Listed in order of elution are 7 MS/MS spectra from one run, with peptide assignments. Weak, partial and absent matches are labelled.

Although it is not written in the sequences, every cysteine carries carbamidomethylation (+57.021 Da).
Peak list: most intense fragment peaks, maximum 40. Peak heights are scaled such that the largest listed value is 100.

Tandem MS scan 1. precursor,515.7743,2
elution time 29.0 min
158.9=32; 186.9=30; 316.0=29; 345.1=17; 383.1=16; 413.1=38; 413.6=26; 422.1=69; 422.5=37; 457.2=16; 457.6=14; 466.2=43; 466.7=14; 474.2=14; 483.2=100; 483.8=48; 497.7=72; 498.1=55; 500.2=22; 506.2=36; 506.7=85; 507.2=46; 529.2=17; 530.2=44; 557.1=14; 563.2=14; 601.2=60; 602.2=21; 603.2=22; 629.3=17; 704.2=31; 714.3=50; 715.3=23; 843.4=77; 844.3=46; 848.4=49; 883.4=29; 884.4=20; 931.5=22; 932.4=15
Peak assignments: 843.4 [y7+]; 422.1 [y7++]; 601.2 [y5+]; 714.3 [y6+]; 507.2 [p-NH3++]; 844.3 [y7+ iso1]; 530.2 [y4+]; 506.2 [p-H2O++]; 158.9 [a2+]; 186.9 [b2+]; 316.0 [b3+]; 883.4 [b8+]; 715.3 [y6+ iso1]; 500.2 [b5+]; 602.2 [y5+ iso1]; 884.4 [b8+ iso1]; 383.1 [y3+]
Potential peptides:
#1 SVELAM[+15.9949]VHK isolated at M+1 (probable, 90%)

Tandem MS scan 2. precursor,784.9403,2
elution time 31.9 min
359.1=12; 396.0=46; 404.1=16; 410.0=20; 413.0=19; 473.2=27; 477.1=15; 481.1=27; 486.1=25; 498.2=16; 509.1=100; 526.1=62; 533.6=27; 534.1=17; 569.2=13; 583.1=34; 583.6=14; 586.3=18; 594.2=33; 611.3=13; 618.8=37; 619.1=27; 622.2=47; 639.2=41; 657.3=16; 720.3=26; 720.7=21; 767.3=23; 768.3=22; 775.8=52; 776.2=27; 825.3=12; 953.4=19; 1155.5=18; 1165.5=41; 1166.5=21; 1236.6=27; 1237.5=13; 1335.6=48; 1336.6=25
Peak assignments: 775.8 [p-H2O++]; 1335.6 [b14+]; 622.2 [b7-NH3+]; 396.0 [b4-H2O+]; 639.2 [b7+]; 1165.5 [b12+]; 618.8 [b13++]; 583.1 [b12++]; 1236.6 [b13+]; 720.3 [y15++]; 486.1 [y5-NH3+]; 1336.6 [b14+ iso1]; 1166.5 [b12+ iso1]; 953.4 [b10+]; 1155.5 [y12+]; 404.1 [y4+]; 1237.5 [b13+ iso1]; 611.3 [a7+]; 825.3 [b9+]
Potential peptides:
#1 EAGRPAGSVQLVAVSK (probable, 90%)

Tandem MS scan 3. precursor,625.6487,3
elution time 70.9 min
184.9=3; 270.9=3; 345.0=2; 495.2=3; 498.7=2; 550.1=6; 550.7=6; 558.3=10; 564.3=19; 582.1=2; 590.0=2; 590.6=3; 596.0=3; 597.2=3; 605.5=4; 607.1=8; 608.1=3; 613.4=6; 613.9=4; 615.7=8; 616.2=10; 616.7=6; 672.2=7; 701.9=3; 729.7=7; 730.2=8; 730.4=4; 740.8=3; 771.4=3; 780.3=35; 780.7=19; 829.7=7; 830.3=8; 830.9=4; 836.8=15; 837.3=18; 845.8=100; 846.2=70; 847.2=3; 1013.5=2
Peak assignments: none made
Potential peptides: no peptide assigned

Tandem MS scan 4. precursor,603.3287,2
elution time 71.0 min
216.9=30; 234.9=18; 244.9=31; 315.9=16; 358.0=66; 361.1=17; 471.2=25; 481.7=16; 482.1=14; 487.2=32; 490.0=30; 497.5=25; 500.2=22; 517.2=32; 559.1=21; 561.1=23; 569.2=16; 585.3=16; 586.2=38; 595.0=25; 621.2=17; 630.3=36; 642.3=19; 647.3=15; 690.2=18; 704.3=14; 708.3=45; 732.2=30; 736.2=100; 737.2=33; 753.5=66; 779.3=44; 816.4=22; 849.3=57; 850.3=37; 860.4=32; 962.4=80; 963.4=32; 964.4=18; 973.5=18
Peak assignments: none made
Potential peptides: none found

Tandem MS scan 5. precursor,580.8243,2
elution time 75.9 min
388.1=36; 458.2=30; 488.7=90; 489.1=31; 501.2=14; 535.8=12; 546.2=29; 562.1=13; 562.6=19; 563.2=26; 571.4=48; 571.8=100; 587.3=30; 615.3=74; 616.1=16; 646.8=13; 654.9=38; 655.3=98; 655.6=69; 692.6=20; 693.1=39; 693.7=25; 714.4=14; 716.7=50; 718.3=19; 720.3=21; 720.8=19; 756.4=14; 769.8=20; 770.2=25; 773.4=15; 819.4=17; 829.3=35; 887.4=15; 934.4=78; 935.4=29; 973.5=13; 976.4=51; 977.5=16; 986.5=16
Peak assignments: 571.8 [p-H2O++]; 488.7 [y8++]; 615.3 [y5+]; 976.4 [y8+]; 388.1 [y3+]; 829.3 [y7+]; 546.2 [b5+]; 616.1 [y5+ iso1]; 977.5 [y8+ iso1]; 986.5 [b9+]; 773.4 [b7+]; 887.4 [b8+]; 714.4 [y6+]; 501.2 [y4+]; 756.4 [b7-NH3+]
Potential peptides:
#1 ALFDVNLNVR (confident, 99%)

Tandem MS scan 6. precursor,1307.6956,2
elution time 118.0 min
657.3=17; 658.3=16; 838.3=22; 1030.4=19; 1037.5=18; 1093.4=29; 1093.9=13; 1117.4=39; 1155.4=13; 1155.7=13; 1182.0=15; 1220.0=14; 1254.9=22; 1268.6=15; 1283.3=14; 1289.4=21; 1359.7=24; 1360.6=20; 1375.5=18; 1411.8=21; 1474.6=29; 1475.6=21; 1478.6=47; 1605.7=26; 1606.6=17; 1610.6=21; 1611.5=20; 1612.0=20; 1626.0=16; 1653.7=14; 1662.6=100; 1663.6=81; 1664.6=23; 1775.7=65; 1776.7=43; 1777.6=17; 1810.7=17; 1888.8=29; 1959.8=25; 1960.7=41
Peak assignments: 1662.6 [y15+]; 1663.6 [y15+ iso1]; 1775.7 [y16+]; 1478.6 [b14-H2O+]; 1776.7 [y16+ iso1]; 1117.4 [y10+]; 1093.4 [y20++]; 1888.8 [y17+]; 1474.6 [y13+]; 1605.7 [y14+]; 1959.8 [y18+]; 1359.7 [y12+]; 838.3 [b8+]; 1475.6 [y13+ iso1]; 1360.6 [y12+ iso1]; 1030.4 [y9+]; 657.3 [y6+]; 1606.6 [y14+ iso1]; 1220.0 [b23++]
Potential peptides:
#1 ALQDIIAILGMDELSEEDKIAVAR isolated at M+1 (probable, 90%)

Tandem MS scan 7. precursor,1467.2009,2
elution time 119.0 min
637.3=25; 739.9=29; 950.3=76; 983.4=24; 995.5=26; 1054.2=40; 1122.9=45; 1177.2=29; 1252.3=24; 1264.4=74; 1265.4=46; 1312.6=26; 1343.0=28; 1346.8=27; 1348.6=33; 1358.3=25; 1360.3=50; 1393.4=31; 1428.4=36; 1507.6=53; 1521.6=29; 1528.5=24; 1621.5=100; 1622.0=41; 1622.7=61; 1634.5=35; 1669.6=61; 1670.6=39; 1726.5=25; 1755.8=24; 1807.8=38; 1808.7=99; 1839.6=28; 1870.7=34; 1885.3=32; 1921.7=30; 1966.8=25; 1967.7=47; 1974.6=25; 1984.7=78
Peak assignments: 1621.5 [y14+]; 950.3 [y8+]; 1264.4 [y11+]; 1669.6 [b14+]; 1265.4 [y11+ iso1]; 1670.6 [b14+ iso1]; 1807.8 [y15+]; 1393.4 [y12+]; 1177.2 [y10+]; 1346.8 [y23++]; 1312.6 [b11+]; 995.5 [b9-H2O+]; 1966.8 [b17-NH3+]
Potential peptides:
#1 LQDVIDSQNLWDLESQVEMAMEALR (probable, 90%)

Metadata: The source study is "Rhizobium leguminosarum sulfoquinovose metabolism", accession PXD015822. This one is from Rhizobium cf. leguminosarum. The sample: material: whole cell lysate; treatment: sulfoquinovose. Cleaved with trypsin. Which instrument and fragmentation? LTQ Orbitrap Elite and CID. Low-resolution MS/MS; allow 0.5 m/z on fragment masses.